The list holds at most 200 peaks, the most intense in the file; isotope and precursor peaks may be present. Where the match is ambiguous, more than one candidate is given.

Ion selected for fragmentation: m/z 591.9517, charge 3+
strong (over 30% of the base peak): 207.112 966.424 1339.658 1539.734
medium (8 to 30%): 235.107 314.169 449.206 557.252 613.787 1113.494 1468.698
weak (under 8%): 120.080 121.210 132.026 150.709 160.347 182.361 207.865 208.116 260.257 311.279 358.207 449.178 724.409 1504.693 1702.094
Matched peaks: imm F 120.080, a(2) 207.112, a(2) isotope 208.116, b(2) 235.107, int. AEI 314.169, y(4) 358.207, y(12)²⁺ 557.252, y(13)²⁺ 613.787, y(11) 966.424, y(12) 1113.494, y(14) 1339.658, y(15) 1468.698, y(16) 1539.734
Rank 1: SFAEILFGGVDNGSPGGK + a sodium ion in place of a proton (+21.982 Da) (site open), 0.40; something else, 0.60
Precursor neutral mass: 1772.833 Da

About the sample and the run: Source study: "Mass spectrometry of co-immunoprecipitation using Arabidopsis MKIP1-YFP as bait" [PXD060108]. The sample originates from Arabidopsis thaliana. Experimental condition: strain: Col-0; extract: anti-YFP co-immunoprecipitate. Digestion: trypsin. The instrument in this experiment was Q Exactive. Fragment peaks have been charge-reduced to 1+ wherever their charge could be determined.